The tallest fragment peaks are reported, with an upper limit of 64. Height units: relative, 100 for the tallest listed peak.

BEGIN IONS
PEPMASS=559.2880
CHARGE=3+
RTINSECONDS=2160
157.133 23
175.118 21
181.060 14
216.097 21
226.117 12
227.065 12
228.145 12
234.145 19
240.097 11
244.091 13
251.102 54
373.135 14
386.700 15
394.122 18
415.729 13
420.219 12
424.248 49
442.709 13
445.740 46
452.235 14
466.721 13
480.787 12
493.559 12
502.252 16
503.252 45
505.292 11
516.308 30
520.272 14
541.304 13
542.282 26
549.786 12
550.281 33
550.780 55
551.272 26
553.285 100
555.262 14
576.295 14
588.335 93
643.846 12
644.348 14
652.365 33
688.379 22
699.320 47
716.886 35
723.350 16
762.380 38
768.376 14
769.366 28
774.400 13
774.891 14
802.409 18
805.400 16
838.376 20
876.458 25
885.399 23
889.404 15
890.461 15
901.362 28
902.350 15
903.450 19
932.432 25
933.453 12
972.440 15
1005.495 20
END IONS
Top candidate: QDEQGSALPPQRPPR (high)
Modified residues: none
Formula: C70H114N24O24
Theoretical neutral mass: 1674.8438 Da
Mass error: -1.0 ppm
Share of listed intensity explained: 32%
Backbone bonds with an ion: 8 of 14
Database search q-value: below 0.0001
Order not fixed by the main ion series: G5-S6, P9-P14
Fragment ions: 175.118 [y1] | 216.097 [a2] | 227.065 [b2-NH3] | 244.091 [b2] | 373.135 [b3] | 424.248 [y7++] | 480.787 [y8++] | 516.308 [y9++] | 553.285 [prec-H2O+++] | 588.335 [y11++] | 643.846 [y12-NH3++] | 644.348 [y12-NH3++ isotope] | 652.365 [y12++] | 716.886 [y13++] | 774.400 [y14++]

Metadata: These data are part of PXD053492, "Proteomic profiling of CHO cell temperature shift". The sample derives from Cricetulus griseus. Sample details: strain: CHO-K1 (monoclonal antibody producing); material: cells; medium: SFM-II; treatment: 37 °C (no shift). The proteins underwent trypsin digestion. Tandem mass spectra were obtained on Orbitrap Eclipse by means of HCD fragmentation.